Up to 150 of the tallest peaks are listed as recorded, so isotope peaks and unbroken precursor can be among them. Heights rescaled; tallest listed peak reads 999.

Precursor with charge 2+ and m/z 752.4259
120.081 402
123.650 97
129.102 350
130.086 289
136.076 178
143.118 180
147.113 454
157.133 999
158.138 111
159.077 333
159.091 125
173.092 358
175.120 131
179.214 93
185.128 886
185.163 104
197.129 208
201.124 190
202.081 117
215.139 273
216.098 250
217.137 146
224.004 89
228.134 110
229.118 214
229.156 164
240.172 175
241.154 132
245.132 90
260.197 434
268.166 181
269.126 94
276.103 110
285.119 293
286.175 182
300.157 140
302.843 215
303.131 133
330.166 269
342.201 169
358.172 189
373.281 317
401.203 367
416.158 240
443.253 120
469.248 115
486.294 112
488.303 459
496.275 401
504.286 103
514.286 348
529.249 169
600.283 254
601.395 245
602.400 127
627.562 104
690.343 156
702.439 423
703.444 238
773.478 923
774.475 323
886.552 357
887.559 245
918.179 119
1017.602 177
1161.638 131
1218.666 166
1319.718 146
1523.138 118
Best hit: LATGGSMIATIDLLK, almost certain
Mods: none | Elemental formula: C66H118N16O21S | Precursor mass error: -0.4 ppm | Share of listed intensity explained: 71% | Backbone bonds with an ion: 12 of 14 | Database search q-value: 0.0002 | Measured neutral mass: 1502.837 Da | Residues whose order the peaks leave open: L1-A2, G5-S6
Annotated peaks:
129.102,y1-H2O
130.086,y1-NH3
147.113,y1
157.133,a2
158.138,a2 iso1
159.077,int. TG
173.092,int. AT
185.128,b2
197.129,int. TI-H2O
201.124,int. ID-CO
202.081,int. GGS
215.139,int. TI
216.098,int. TGG
217.137,int. MI-CO
229.118,int. ID
245.132,int. MI
260.197,y2
268.166,b3-H2O
276.103,int. GSM
286.175,b3
303.131,int. TGGS
330.166,int. TID
342.201,int. IDL
373.281,y3
401.203,int. ATID
443.253,int. TIDL
469.248,b6-H2O
488.303,y4
600.283,b7-H2O
601.395,y5
602.400,y5 iso1
702.439,y6
703.444,y6 iso1
773.478,y7
774.475,y7 iso1
886.552,y8
887.559,y8 iso1
1017.602,y9
1161.638,y11
1218.666,y12
1319.718,y13

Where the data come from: The study's record names Candida albicans and Proteus mirabilis HI4320. Recorded for this sample: strain: HI4320; medium: KBM cell culture medium; treatment: none (unconditioned medium); time: 5 h. Protein cleavage by trypsin. Tandem mass spectra were obtained on Q Exactive HF.